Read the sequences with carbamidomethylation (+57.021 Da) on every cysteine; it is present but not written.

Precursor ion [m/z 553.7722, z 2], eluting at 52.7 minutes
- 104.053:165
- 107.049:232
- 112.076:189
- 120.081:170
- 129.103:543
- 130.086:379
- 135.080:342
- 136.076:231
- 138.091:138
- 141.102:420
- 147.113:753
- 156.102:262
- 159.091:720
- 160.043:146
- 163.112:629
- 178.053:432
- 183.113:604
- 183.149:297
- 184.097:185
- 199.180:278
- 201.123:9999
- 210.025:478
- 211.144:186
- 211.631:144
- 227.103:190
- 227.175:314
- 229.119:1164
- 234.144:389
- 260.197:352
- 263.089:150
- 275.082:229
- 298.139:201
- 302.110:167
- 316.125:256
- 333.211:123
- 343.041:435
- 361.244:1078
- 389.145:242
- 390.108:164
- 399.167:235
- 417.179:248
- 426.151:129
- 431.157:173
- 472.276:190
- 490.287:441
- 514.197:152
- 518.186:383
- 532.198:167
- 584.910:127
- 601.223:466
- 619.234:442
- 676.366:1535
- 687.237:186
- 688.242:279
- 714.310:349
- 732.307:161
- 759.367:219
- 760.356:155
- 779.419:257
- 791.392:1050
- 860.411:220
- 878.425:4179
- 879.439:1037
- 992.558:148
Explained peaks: y1 +K 147.113, y2 +L 260.197, y3 +T 361.244, y4 +E 490.287, y5 +W 676.366, y6 +D 791.392, y7 +S 878.425, b2 +DL 229.119, y1-18 129.103, y1-17 130.086, y4-18 472.276, y7-18 860.411, b3-18 298.139, a2 201.123, SDW internal 389.145, WET-18 internal 399.167, WET internal 417.179, DWE internal 431.157, SDWE internal 518.186, imm W 159.091
Peptide matches:
1) DLSDWETLK (confidence 99%)
Formula: C49H75N11O18 | Monoisotopic mass: 1105.5292 Da | Precursor mass error: +0.6 ppm | Explained intensity: 66% | Backbone bonds with an ion: 7 of 8 | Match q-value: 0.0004 | Stretches of unproven order: D1-L2

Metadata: Proteins were proteolysed with trypsin. MS2 spectra: HCD, acquired on Q Exactive.